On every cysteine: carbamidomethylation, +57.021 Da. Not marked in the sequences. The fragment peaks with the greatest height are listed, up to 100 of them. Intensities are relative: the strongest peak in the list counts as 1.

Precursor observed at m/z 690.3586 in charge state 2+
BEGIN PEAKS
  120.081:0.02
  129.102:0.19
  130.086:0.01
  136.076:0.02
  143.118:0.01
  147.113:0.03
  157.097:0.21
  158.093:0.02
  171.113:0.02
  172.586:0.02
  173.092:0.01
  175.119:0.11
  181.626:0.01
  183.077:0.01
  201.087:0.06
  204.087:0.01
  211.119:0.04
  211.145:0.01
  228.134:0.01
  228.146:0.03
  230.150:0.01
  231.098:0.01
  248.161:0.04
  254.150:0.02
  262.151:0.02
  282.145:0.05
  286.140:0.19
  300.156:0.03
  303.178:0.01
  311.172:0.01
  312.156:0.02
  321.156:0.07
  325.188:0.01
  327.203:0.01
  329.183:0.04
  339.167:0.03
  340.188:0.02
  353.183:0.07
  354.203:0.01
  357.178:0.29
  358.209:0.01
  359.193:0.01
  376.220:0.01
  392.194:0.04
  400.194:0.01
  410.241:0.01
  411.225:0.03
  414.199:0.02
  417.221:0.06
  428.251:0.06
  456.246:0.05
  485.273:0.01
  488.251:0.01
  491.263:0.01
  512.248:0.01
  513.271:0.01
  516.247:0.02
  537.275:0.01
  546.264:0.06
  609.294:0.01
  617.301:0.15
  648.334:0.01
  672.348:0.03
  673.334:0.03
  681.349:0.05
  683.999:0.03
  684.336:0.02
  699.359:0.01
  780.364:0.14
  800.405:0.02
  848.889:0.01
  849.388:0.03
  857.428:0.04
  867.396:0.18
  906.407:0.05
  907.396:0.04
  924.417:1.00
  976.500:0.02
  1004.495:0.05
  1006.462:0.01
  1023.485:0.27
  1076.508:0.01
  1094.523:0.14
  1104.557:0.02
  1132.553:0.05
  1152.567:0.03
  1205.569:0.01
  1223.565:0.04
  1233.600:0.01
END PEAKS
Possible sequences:
* ARPTSWTGFQTK: 0.90
PTMs: none
Precursor error: +2.4 ppm
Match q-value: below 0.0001
Measured neutral mass: 1378.703 Da
Residues whose order the peaks leave open: A1-R2, P3-W6
Fragment assignments: 129.102 is y1-18, 617.301 is b11^2, 1132.553 is b10, 1004.495 is b9, 392.194 is b7-17^2, 248.161 is y2, 857.428 is b8, 211.119 is b2-17, 1152.567 is y10, 147.113 is y1, 228.146 is b2, 1104.557 is a10, 976.500 is a9, 120.081 is imm F, 800.405 is b7, 130.086 is y1-17, 1233.600 is b11, 699.359 is b6, 359.193 is y3-17, 230.150 is y2-18, 376.220 is y3, 358.209 is y3-18

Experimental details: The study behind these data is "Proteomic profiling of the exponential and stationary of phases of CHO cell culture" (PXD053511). Derived from Cricetulus griseus. Protein digestion was performed with trypsin. Which instrument and fragmentation? Orbitrap Eclipse and HCD.